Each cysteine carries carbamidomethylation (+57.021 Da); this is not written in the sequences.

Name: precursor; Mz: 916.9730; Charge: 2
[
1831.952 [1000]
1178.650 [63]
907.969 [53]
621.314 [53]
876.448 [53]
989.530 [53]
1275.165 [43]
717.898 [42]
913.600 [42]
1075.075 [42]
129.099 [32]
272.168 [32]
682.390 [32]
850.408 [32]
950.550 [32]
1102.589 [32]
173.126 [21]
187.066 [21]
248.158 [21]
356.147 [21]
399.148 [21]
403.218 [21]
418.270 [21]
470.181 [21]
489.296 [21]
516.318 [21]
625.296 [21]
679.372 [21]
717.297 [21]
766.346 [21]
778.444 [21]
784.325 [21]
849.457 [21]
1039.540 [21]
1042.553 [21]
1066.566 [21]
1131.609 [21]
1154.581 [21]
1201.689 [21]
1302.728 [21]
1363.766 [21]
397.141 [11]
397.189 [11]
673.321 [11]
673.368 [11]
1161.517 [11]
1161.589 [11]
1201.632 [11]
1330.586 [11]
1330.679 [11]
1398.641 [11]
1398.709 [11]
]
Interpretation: [-17.0265]-QTGEAGKEVTAVYIVER
Assignment confidence: highly likely
Chemical formula: C80H129N21O28 | Theoretical neutral mass: 1831.9316 Da | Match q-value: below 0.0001 | Observed mass: 1831.931 Da
Marked peaks: b4 (399.148); b5 (470.181); y4 (516.318); y12-H2O²⁺ (673.368); y5 (679.372); y12²⁺ (682.390); y13²⁺ (717.898); b8-H2O (766.346); y6 (778.444); parent-H2O²⁺ (907.969); b12 (1154.581); y10 (1178.650); y12 (1363.766)

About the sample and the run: The sample: organism: Schwanniomyces etchellsii; strain: CECT 11406; material: yeast cells. Protease used: trypsin. MS used: TripleTOF 6600+.